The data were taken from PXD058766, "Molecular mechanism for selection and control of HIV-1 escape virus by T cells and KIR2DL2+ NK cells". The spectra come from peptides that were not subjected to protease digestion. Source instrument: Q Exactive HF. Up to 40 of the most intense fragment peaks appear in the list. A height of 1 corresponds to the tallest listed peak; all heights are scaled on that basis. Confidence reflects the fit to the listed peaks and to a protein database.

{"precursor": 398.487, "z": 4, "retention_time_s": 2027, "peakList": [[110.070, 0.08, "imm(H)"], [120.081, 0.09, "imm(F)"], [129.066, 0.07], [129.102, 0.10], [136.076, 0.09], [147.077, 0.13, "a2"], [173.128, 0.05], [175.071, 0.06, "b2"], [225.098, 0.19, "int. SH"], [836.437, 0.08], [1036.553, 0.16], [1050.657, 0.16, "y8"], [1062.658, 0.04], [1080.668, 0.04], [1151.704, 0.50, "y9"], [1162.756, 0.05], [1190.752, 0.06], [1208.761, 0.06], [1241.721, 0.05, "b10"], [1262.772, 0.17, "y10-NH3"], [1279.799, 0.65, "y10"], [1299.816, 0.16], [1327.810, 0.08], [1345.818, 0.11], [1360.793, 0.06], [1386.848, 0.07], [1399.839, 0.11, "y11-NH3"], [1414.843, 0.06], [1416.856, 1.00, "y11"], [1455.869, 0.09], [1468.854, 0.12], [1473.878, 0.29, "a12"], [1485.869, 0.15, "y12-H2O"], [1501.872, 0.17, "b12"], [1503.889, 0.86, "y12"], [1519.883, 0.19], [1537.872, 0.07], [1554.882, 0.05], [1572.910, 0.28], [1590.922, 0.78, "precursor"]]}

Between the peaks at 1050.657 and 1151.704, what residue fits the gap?
The step is 101.047; threonine (T) has residue mass 101.048 and matches it.

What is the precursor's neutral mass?
Mass (neutral) 1589.919 Da, computed as (m/z − 1.00728) × 4.

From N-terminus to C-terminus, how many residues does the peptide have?
It has 13 residues.

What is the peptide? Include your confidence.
{"SSHKTFRIKRFLA": "99%"}

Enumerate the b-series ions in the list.
b2, b10 and b12.

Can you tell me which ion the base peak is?
m/z 1416.856 represents y11, namely the last 11 residues (HKTFRIKRFLA), charge 1+.

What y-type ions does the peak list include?
y8, y9, y10, y11 and y12.